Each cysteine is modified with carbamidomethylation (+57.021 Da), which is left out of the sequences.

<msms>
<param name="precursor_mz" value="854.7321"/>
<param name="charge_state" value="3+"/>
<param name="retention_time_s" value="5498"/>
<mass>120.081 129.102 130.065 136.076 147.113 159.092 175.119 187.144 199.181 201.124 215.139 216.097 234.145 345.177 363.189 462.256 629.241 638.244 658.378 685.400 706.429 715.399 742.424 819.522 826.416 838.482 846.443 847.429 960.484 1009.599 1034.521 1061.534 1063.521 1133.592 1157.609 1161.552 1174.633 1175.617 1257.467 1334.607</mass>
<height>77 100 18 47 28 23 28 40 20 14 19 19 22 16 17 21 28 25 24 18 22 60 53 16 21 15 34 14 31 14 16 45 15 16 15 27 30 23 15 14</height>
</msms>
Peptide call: FSM[Oxidation]SSEM[Oxidation]DLNTLLTNMGPVVESK (0.90)
PTMs: oxidation on M3 and oxidation on M7
Matched intensity: 44%
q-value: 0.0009
Taxon: Dicentrarchus labrax
Order not shown by the fragments: F1-L13, P18-V19
Assigned peaks:
  129.102 y1-H2O+
  120.081 F immonium
  715.399 y7+
  1061.534 y10+
  846.443 y8+
  960.484 y9+
  147.113 y1+
  658.378 y6+
  234.145 y2+
  462.256 y4+
  363.189 y3+
  345.177 y3-H2O+
  1257.467 b11-H2O+

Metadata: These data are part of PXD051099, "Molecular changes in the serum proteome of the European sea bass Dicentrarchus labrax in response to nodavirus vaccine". Sample: Dicentrarchus labrax. Experimental condition: material: blood serum. The enzyme used for digestion was trypsin. The instrument was Orbitrap Exploris 480.